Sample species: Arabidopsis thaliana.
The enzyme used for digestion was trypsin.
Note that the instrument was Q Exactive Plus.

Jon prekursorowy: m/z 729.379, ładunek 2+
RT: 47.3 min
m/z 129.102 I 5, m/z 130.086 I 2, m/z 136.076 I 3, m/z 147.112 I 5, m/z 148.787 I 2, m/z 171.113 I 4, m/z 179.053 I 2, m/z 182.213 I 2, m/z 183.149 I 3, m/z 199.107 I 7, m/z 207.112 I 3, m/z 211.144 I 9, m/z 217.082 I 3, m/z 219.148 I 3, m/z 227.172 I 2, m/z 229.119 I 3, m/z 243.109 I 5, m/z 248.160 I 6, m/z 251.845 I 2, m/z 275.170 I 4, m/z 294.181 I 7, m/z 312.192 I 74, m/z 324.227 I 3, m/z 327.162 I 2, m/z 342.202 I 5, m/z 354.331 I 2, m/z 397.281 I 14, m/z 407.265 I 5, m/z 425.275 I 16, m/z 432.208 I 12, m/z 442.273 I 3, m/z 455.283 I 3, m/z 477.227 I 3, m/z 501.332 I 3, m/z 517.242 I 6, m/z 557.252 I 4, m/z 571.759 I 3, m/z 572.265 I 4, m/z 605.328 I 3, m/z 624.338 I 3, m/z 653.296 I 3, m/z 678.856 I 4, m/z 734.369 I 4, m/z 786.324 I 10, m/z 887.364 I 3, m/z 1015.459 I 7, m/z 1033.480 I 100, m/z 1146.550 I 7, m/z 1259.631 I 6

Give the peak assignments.
1033.480,y9
312.192,b3
425.275,b4
397.281,a4
211.144,internal PL
1146.550,y10
1015.459,y9-H2O
294.181,b3-H2O
199.107,b2
517.242,y9++
1259.631,y11
248.160,y2
407.265,b4-H2O
129.102,y1-H2O
147.112,y1
734.369,y6
171.113,a2
557.252,internal PSDEK
678.856,y12++
605.328,y5
477.227,y4
183.149,internal PL-CO
217.082,internal DT
324.227,internal PLI
130.086,y1-NH3

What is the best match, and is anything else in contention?
TPLIPSDEKNDTK
Chance of being right: 0.99
Close rivals: none

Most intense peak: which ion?
The signal at m/z 1033.480 corresponds to y9, namely the last 9 residues (PSDEKNDTK), charge 1+.

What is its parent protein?
Ankyrin repeat domain-containing protein 2B (AKR2B, Q29Q26), residues 8 to 20; number of other genes with the same peptide: 2.